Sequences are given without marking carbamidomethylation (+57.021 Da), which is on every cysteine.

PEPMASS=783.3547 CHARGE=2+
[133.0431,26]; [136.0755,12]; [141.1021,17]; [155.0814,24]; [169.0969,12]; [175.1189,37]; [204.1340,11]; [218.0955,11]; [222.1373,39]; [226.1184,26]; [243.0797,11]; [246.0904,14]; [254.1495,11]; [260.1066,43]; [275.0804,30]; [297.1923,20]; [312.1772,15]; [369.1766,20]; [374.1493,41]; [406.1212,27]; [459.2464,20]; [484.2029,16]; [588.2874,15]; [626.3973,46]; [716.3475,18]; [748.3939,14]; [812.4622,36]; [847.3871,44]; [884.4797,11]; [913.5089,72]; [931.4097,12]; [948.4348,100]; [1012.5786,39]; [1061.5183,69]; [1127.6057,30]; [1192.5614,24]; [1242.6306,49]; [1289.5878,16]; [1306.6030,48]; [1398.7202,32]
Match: VCNMLTMQEFHR
Match confidence: 0.99
Formula: C65H104N20O19S3; Calculated monoisotopic mass: 1564.6949 Da; Matched intensity: 53%; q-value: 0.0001; Measured neutral mass: 1564.695 Da; Residues whose order the peaks leave open: V1-C2
Peak labels: 133.04 (imm C(cam)) | 175.12 (y1) | 218.10 (int NM-CO) | 246.09 (int NM) | 260.11 (b2) | 275.08 (int CN) | 312.18 (y2) | 374.15 (b3) | 406.12 (int CNM) | 459.25 (y3) | 588.29 (y4) | 716.35 (y5) | 847.39 (y6) | 931.41 (y7-NH3) | 948.43 (y7) | 1061.52 (y8) | 1192.56 (y9) | 1289.59 (y10-NH3) | 1306.60 (y10)
Another precursor seems to contribute: APGVDDVTGEPLIQR, 2+, precursor 783.91. Ions: 169.10 (b2) | 226.12 (b3) | 626.40 (y5) | 812.46 (y7) | 913.51 (y8) | 1012.58 (y9) | 1127.61 (y10) | 1242.63 (y11) | 1398.72 (y13)

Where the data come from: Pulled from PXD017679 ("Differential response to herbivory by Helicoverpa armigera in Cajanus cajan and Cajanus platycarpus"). Sample origin: Cajanus cajan. Sample details: material: leaf. Digest: trypsin. Instrument: Q Exactive HF.